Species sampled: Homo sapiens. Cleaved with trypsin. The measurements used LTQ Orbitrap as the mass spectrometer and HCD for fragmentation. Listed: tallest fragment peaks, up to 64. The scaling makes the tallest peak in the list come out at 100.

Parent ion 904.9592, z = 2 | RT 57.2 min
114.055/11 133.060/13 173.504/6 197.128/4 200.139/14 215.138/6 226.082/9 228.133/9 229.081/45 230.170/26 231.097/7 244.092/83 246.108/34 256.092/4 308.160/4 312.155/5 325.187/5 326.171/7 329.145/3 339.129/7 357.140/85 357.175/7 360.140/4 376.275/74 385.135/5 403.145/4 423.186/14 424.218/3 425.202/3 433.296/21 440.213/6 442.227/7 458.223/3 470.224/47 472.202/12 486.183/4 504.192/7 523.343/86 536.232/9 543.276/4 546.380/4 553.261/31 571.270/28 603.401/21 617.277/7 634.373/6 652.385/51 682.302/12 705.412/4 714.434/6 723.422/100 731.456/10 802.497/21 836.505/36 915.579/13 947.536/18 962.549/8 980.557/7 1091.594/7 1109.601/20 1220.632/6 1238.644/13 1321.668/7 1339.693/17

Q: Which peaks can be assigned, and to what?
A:
376.275  y1
523.343  y2
652.385  y3
980.557  y6
1109.601  y7
1238.644  y8
1339.693  y9
114.055  b1
229.081  b2
357.140  b3
470.224  b4
571.270  b5
634.373  y3-H2O
962.549  y6-H2O
1091.594  y7-H2O
1220.632  y8-H2O
339.129  b3-H2O
553.261  b5-H2O
682.302  b6-H2O
329.145  a3
442.227  a4
543.276  a5
197.128  LT-H2O internal
200.139  QV-CO internal
215.138  LT internal
228.133  QV internal
231.097  TE internal
244.092  DQ internal
357.175  DQL internal
360.140  TEE internal
458.223  DQLT internal
230.170  intact tag

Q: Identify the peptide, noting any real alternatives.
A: (+42.01)-ADQLTEEQVTEFK(+229.16)
How sure: confident

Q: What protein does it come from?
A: Calmodulin-like protein 3 (CALML3, P27482), residues 2 to 14.

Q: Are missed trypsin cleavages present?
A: Zero missed sites.

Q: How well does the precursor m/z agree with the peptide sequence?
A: The m/z should be 904.9594 in theory, so the error is -0.2 ppm.

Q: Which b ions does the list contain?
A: b1, b2, b3, b4 and b5.